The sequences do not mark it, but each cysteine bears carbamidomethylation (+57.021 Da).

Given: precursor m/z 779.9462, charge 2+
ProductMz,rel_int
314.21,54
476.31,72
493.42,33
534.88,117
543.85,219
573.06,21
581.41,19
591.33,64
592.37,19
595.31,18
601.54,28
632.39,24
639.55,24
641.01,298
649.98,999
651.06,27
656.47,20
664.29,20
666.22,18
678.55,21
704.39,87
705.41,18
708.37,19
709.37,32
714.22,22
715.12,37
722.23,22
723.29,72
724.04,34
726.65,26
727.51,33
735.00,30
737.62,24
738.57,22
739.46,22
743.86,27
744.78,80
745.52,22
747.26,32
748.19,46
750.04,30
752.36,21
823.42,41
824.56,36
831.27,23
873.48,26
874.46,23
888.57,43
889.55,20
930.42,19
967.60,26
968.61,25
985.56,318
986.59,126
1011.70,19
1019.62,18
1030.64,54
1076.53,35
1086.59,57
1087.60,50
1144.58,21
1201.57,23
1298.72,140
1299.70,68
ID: LFPDTPLALDANK(+8)K(+8) - 99%
PTMs: a heavy SILAC label on K13 and a heavy SILAC label on K14
Formula: C59[13C]12H115N13[15N]4O21
Calculated mass: 1557.8737 Da
Bond coverage: 8 of 13
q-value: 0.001
Protein: Interleukin enhancer-binding factor 3 (ILF3, Q12906)
Protein positions: 588-601
Organism: Homo sapiens
Assignments:
- y12^2+, 649.98
- y9, 985.56
- y12-H2O^2+, 641.01
- y10^2+, 543.85
- y12, 1298.72
- y9 M+1, 986.59
- y10-H2O^2+, 534.88
- y6, 704.39
- y4, 476.31
- y12 M+1, 1299.70
- y5, 591.33
- y10, 1086.59
- y10 M+1, 1087.60
- y8, 888.57
- y9^2+, 493.42
- y9-H2O, 967.60
- y11, 1201.57
- y8 M+1, 889.55
- y5 M+1, 592.37
- y6 M+1, 705.41

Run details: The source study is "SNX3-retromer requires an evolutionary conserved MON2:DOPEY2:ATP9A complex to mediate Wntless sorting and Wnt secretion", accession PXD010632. The material is from Homo sapiens. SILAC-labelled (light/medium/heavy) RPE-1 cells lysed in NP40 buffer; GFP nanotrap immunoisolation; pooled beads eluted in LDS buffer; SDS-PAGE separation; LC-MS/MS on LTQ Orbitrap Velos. The sample: strain: RPE-1; material: cell lysate; extract: GFP nanotrap immunoprecipitation; silac channels: GFP (light), GFP-SNX3 (medium), GFP-SNX12 (heavy). Digestion protease: trypsin. How were the spectra acquired? On LTQ Orbitrap Velos, using CID. Fragment tolerance: 0.5 m/z.